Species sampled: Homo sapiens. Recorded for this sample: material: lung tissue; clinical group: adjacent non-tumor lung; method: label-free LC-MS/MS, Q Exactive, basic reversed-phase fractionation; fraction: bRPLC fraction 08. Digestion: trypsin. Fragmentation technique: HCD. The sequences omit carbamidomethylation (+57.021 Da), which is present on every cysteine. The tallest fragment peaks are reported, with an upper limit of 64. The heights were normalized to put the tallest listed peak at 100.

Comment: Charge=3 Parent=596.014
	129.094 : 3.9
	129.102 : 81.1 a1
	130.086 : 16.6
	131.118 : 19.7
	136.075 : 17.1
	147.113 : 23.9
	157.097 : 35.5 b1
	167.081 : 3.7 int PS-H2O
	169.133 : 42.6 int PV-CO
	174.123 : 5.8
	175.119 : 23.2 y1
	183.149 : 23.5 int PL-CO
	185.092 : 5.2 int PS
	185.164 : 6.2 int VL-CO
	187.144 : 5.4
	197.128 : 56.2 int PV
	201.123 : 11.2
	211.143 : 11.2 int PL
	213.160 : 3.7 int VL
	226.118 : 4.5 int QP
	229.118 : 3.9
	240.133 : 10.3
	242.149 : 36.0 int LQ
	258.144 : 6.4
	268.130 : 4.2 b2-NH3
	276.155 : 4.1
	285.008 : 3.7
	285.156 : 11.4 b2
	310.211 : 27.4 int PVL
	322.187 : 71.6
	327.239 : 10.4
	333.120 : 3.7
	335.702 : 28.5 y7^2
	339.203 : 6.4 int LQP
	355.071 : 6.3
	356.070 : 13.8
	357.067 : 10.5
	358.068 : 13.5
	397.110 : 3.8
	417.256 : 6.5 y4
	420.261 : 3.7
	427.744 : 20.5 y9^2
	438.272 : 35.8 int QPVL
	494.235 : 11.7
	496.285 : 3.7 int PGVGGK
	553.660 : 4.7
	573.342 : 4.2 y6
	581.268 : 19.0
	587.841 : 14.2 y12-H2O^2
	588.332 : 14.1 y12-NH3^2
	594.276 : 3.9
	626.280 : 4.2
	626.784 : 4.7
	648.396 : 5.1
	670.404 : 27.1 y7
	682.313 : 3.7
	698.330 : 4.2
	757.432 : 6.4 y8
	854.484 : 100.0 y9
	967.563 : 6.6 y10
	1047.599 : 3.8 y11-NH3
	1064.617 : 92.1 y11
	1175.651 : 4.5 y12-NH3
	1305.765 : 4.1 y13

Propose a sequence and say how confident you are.
  (carb)-LQPVLQPLPSPGVGGKR (confidence 0.99)

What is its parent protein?
Collagen alpha-3(VI) chain (COL6A3, P12111), residues 1216 to 1232.